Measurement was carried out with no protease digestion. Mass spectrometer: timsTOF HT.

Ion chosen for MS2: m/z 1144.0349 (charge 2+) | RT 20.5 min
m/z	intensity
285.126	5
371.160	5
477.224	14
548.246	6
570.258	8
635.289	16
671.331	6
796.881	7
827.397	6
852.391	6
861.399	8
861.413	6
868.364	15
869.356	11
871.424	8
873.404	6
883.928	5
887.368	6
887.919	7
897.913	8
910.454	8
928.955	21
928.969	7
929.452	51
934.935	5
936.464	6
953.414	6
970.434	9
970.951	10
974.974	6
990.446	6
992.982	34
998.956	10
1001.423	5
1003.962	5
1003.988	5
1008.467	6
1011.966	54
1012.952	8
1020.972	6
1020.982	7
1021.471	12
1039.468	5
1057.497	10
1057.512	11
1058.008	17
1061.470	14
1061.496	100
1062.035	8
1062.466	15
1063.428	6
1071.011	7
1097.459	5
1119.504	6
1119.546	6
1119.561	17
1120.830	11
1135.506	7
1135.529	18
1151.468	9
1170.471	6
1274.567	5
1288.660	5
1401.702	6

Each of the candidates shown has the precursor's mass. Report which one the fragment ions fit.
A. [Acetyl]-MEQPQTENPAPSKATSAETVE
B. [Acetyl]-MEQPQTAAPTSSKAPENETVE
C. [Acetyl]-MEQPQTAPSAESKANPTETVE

A, that is, [Acetyl]-MEQPQTENPAPSKATSAETVE. Matched b and y ions by option: 11 for A, 6 for B and 6 for C.

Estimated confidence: 99%
Peak assignments:
  1061.50 b20-H2O^2
  1011.97 b19-H2O^2
  992.98 y19^2
  928.96 y18^2
  1058.01 y20^2 isotope
  635.29 y6
  868.36 b7-H2O
  477.22 y4
  1021.47 b19^2 isotope
  1057.50 y20^2
  1151.47 b10-NH3
  970.43 b18^2
  861.40 b16-H2O^2
  871.42 y17-H2O^2
  1135.51 precursor-NH3^2
  1401.70 y14
  1020.97 b19^2
  1119.55 y11
  548.25 y5
  1097.46 b9